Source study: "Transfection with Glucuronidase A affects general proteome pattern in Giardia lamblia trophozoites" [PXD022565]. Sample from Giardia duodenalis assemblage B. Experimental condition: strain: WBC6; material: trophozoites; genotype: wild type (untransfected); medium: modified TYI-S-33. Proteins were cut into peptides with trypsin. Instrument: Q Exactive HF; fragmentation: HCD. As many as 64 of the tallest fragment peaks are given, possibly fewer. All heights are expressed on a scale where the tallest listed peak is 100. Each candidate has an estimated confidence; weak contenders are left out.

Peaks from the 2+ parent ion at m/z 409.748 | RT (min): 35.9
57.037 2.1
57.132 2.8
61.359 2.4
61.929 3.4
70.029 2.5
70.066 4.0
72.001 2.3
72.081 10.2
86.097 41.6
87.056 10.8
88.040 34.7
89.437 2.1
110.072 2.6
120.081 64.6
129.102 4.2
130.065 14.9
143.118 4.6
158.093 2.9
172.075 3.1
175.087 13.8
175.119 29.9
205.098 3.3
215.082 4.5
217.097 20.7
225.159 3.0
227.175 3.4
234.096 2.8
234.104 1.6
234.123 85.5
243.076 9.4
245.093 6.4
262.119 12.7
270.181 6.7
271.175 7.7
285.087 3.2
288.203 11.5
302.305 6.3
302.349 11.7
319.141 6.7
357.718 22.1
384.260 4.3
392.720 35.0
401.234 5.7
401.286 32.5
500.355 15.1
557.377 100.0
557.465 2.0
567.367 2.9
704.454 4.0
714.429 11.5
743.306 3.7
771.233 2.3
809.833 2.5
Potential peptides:
1. NFGVLLR, 99%
Modified residues: none | Elemental formula: C38H63N11O9 | Cleavages seen: 5 of 6 | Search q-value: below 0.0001
Identified fragments: {"Imm-V": 72.081, "Imm-L/I": 86.097, "a1+": 87.056, "Imm-F": 120.081, "y1-NH3+": 158.093, "y1+": 175.119, "int FG": 205.098, "int LL": 227.175, "a2+": 234.123, "b2-NH3+": 245.093, "b2+": 262.119, "int GVL": 270.181, "y2-NH3+": 271.175, "y2+": 288.203, "b3+": 319.141, "y3-NH3+": 384.260, "precursor-NH3++": 401.234, "y3+": 401.286, "y4+": 500.355, "y5+": 557.377}